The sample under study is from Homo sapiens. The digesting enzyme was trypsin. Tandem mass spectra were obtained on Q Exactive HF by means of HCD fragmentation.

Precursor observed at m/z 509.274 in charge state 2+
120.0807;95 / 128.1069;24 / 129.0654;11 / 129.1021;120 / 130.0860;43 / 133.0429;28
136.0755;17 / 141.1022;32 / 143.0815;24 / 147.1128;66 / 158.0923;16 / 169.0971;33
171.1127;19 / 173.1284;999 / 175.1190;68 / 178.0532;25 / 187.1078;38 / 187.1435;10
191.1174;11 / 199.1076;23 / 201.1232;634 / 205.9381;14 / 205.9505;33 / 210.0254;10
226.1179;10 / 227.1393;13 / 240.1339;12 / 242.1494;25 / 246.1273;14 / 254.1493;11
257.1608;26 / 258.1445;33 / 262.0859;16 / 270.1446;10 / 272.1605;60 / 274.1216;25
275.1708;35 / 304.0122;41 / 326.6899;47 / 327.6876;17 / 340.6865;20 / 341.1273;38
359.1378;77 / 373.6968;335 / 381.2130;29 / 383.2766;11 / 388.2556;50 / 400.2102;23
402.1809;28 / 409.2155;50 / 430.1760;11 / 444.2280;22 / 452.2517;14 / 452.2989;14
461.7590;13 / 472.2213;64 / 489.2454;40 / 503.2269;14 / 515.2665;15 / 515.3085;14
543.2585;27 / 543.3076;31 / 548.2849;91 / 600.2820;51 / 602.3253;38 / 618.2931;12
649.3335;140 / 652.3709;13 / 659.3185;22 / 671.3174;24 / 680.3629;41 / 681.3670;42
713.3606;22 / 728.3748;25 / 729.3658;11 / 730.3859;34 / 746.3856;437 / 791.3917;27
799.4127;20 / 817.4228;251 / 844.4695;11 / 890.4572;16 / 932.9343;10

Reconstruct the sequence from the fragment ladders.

The precursor m/z of 509.274 at charge 2+ translates to a neutral mass of 1016.533 Da.

y-ion series, C-terminus onward, starting at 19.018 (water plus a proton):
y1 147.1128: +128.0950 = K
y2 275.1708: +128.0580 = Q
y3 388.2556: +113.0848 = L/I
y4 548.2849: +160.0293 = C(+57.02)
y5 649.3335: +101.0486 = T
y6 746.3856: +97.0521 = P
y7 817.4228: +71.0372 = A
From the last y ion to the intact peptide (MH+): 200.12 = a gap that may be L/I + S, or T + V (this step gives no order)

b fragments, read from the N-terminus, starting with one proton (1.007):
b2 201.1232: +200.1159 = a gap that may be L/I + S, or T + V (this step gives no order)
b3 272.1605: +71.0373 = A

These steps get as far as [200.1159]APTC[Carbamidomethyl]LQK, leaving the gaps open. Mass does not tell L from I, so L stands for either.

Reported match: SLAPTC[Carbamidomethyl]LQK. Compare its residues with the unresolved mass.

The gap of 200.1159 is SL, calculated 200.116.
The peptide's calculated mass is 1016.532 Da.

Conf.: 99%
Peak annotations: 173.1284 -> a2; 201.1232 -> b2; 746.3856 -> y6; 373.6968 -> y6²⁺; 817.4228 -> y7; 649.3335 -> y5; 129.1021 -> y1-H2O; 548.2849 -> y4; 359.1378 -> int(PTC[Carbamidomethyl]); 147.1128 -> y1; 472.2213 -> int(PTC[Carbamidomethyl]L); 272.1605 -> b3; 600.2820 -> int(PTC[Carbamidomethyl]LQ); 409.2155 -> y7²⁺; 388.2556 -> y3; 130.0860 -> y1-NH3; 341.1273 -> int(PTC[Carbamidomethyl]-H2O); 275.1708 -> y2; 258.1445 -> y2-NH3; 169.0971 -> int(AP); 141.1022 -> int(AP-CO); 133.0429 -> imm C(cam); 402.1809 -> int(C[Carbamidomethyl]LQ); 257.1608 -> y2-H2O; 274.1216 -> int(C[Carbamidomethyl]L); 242.1494 -> int(LQ); 728.3748 -> y6-H2O; 400.2102 -> y7-H2O²⁺; 199.1076 -> int(PT); 799.4127 -> y7-H2O; 171.1127 -> int(PT-CO); 262.0859 -> int(TC[Carbamidomethyl]); 452.2517 -> b5-H2O; 246.1273 -> int(C[Carbamidomethyl]L-CO); 503.2269 -> int(TC[Carbamidomethyl]LQ); 254.1493 -> b3-H2O; 430.1760 -> int(APTC[Carbamidomethyl]); 729.3658 -> y6-NH3; 270.1446 -> int(APT)